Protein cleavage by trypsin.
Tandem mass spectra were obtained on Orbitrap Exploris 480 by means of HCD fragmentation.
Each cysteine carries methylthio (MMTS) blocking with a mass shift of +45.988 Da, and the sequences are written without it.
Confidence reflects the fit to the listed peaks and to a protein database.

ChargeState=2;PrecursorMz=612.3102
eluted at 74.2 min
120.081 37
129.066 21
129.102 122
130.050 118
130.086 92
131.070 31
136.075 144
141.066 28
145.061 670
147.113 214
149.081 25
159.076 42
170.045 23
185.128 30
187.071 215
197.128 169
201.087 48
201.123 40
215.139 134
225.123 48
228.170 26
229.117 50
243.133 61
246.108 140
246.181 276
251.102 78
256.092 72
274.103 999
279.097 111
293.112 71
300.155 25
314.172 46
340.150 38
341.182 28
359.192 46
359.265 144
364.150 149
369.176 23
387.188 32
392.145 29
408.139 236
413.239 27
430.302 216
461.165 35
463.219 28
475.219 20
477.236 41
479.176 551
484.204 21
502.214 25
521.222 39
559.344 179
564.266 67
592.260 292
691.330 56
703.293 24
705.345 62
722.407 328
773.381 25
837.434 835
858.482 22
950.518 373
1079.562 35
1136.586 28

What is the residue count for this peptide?
Its length is 11 residues.

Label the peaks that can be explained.
129.102 → y1-H2O
130.086 → y1-NH3
136.075 → Imm-Y
145.061 → b2
147.113 → y1
159.076 → GE-CO internal
185.128 → AI internal
187.071 → GE internal
201.087 → EA internal
201.123 → ID-CO internal
215.139 → EI-CO internal
225.123 → EI-H2O internal
228.170 → y2-H2O
229.117 → ID internal
243.133 → EI internal
246.108 → a3
246.181 → y2
251.102 → DY-CO internal
256.092 → b3-H2O
274.103 → b3
279.097 → DY internal
293.112 → YE internal
300.155 → GEI internal
314.172 → EAI internal
359.192 → a4
359.265 → y3
364.150 → YEA internal
369.176 → b4-H2O
387.188 → b4
408.139 → DYE internal
413.239 → EAIV internal
430.302 → y4
477.236 → YEAI internal
479.176 → DYEA internal
484.204 → b5-H2O
502.214 → b5
521.222 → EIDY internal
559.344 → y5
722.407 → y6
837.434 → y7
950.518 → y8
1079.562 → y9
1136.586 → y10

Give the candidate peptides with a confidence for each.
* SGEIDYEAIVK (99%)

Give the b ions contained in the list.
b2, b3, b4 and b5.

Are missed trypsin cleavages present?
None present.

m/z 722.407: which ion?
The peak at m/z 722.407 is the ion y6, which here means the last 6 residues (YEAIVK), charge 1+.

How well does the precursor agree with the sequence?
From the calculated m/z, 612.3113, an error of -1.9 ppm follows.